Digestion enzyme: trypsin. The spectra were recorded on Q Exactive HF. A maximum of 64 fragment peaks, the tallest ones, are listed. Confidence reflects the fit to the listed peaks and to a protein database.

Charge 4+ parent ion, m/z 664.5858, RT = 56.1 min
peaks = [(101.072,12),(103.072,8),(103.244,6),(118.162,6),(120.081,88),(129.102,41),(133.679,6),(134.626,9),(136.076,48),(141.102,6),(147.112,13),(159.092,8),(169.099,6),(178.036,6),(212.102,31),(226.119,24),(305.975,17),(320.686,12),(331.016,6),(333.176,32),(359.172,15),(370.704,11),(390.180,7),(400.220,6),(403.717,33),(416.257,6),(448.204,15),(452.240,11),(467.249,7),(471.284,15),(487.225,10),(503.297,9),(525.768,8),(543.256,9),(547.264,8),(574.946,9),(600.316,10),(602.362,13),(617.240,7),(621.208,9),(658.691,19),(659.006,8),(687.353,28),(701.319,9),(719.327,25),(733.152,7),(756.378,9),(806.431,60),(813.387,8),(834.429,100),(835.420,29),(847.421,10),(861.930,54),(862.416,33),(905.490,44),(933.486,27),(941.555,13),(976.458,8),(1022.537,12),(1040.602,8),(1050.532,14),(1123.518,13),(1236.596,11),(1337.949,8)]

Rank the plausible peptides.
  YVRPGGGFVPNFQLFEKGDVN[Deamidated]GEK	99%

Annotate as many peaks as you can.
{"834.429": "b8", "120.081": "imm F", "806.431": "a8", "861.930": "y15 2+", "136.076": "imm Y", "905.490": "a9", "129.102": "y1-H2O", "333.176": "y3", "212.102": "internal PN", "687.353": "b7", "933.486": "b9", "719.327": "y7", "448.204": "y4", "359.172": "internal PNF", "1123.518": "y10", "147.112": "y1", "101.072": "imm Q", "1236.596": "y11", "847.421": "y8", "600.316": "internal PNFQL", "487.225": "internal PNFQ", "756.378": "y13 2+", "574.946": "y15 3+", "701.319": "y7-H2O", "813.387": "y14 2+", "976.458": "y9", "547.264": "y5", "467.249": "b9 2+", "400.220": "internal KGDV"}

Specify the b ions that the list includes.
b7, b8 and b9.

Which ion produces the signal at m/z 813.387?
m/z 813.387 represents y14 2+, namely the last 14 residues (NFQLFEKGDVNGEK), charge 2+.